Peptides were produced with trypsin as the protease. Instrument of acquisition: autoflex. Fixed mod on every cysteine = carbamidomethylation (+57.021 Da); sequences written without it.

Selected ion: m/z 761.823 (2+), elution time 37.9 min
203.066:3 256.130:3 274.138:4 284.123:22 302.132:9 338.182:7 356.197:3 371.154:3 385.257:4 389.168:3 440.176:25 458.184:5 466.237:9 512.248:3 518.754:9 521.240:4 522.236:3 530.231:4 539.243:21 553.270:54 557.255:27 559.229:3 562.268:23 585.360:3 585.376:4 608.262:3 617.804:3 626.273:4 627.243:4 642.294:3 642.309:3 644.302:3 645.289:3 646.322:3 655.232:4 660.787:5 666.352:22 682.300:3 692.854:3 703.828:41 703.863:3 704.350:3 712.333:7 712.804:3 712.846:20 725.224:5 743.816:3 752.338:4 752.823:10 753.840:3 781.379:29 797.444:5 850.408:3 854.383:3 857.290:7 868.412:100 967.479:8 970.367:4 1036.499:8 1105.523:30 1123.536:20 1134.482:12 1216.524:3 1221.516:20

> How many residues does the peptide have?
The peptide is 13 residues long.

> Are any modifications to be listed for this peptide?
Yes, this peptide has phosphorylation on S5.

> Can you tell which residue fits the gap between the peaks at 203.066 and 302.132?
The gap amounts to 99.066; the matching residue is valine (V) at residue mass 99.068.

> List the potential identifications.
DSVSS[Phospho]VSDISQYR [confident, 99%]

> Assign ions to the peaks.
b(2) (203.066), a(3) (274.138), b(3)-H2O (284.123), b(3) (302.132), y(2) (338.182), b(4)-H2O (371.154), b(4) (389.168), b(5)-H3PO4 (458.184), y(3) (466.237), y(9)-H3PO4^2 (518.754), y(4) (553.270), b(6)-H3PO4 (557.255), y(9)-NH3^2 (559.229), y(10)-H3PO4^2 (562.268), b(6) (655.232), y(11)^2 (660.787), y(5) (666.352), parent-H3PO4^2 (712.846), parent-H2O^2 (752.823), y(6) (781.379), y(7)-H2O (850.408), b(8) (857.290), y(7) (868.412), y(8) (967.479), b(9) (970.367), y(9)-H3PO4 (1036.499), y(10)-H3PO4 (1123.536), y(9) (1134.482), y(10) (1221.516)